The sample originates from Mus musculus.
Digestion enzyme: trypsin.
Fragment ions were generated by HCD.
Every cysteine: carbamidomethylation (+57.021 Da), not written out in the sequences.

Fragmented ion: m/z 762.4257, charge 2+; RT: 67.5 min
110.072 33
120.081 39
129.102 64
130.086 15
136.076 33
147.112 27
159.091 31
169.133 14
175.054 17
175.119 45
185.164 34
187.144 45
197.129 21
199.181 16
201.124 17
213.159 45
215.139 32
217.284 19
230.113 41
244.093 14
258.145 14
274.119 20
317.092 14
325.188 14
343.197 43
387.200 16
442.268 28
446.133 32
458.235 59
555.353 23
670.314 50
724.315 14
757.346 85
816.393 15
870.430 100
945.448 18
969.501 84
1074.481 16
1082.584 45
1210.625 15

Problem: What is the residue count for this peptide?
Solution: Its length is 14 residues.

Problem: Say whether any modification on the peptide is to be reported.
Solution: None.

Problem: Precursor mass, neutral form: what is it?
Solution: Result 1522.837 Da; calc: (m/z − 1.00728) × 2.

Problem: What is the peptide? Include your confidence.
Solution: VLTQLVLSPDAPDR (secure)

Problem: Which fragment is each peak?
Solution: y1 175.12; a2 185.16; internal LT-CO 187.14; internal LT-H2O 197.13; internal LS 201.12; b2 213.16; internal LT 215.14; internal TQ 230.11; internal LTQ-H2O 325.19; internal LTQ 343.20; y3 387.20; b4 442.27; y4 458.24; b5 555.35; y6 670.31; y7 757.35; y8 870.43; y9 969.50; y10 1082.58

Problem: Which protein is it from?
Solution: RNA polymerase II subunit A C-terminal domain phosphatase (Ctdp1, Q7TSG2), residues 657 to 670.

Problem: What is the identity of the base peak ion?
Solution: At m/z 870.430 the ion is y8, which denotes the last 8 residues (LSPDAPDR), charge 1+.

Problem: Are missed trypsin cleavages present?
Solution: No.

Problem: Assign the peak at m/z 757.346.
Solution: At m/z 757.346: y7, corresponding to the last 7 residues (SPDAPDR), charge 1+.